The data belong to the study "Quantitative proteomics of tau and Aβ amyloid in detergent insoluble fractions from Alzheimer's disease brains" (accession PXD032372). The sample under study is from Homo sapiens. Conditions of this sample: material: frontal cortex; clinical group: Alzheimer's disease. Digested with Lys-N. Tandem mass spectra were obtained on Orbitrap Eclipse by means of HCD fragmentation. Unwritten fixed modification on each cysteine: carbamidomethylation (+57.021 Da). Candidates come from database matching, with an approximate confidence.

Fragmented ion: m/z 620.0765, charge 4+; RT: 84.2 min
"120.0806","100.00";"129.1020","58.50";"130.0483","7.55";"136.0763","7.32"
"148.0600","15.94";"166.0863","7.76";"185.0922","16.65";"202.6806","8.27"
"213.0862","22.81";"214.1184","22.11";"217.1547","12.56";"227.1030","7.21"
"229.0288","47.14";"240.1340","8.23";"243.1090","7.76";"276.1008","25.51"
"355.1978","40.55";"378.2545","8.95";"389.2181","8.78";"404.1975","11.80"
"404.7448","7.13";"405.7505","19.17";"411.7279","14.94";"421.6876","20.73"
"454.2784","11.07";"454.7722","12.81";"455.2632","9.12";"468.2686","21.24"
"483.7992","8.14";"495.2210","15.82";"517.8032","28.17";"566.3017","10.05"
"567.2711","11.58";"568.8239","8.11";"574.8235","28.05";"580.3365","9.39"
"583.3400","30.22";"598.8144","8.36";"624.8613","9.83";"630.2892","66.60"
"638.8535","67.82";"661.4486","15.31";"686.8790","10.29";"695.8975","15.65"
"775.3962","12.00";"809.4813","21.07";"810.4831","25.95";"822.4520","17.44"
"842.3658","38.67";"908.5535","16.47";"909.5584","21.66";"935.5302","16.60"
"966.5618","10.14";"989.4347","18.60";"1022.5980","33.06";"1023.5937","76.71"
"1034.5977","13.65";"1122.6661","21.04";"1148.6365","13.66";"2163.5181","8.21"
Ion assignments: 276.10 -> y2+ +PC, 404.20 -> y3+ +K, 630.29 -> y5+ +PE, 842.37 -> y7+ +PD, 421.69 -> y7++, 989.43 -> y8+ +F, 495.22 -> y8++, 822.45 -> b7+, 411.73 -> b7++, 935.53 -> b8+ +I, 468.27 -> b8++, 1034.60 -> b9+ +V, 517.80 -> b9++, 1148.64 -> b10+ +N, 574.82 -> b10++, 638.85 -> b11++ +Q, 566.30 -> b10-NH3++, 686.88 -> b12-NH3++, 185.09 -> int(PD-CO), 213.09 -> int(PD), 214.12 -> int(VN), 227.10 -> int(PE), 243.11 -> int(NQ), 355.20 -> int(PEK), 455.26 -> int(IVNQ), 120.08 -> F immonium
Match: KIDTHNIIVNQLVFPDPEKPC, probability 99%
Modified residues: only the fixed ones
Elemental formula: C111H177N29O33S
Calculated mass: 2476.2784 Da
Error: -0.6 ppm
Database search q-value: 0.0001
Observed mass: 2476.277 Da
Residues whose order the peaks leave open: K1-I7, L12-V13, P15-D16, P17-E18, P20-C21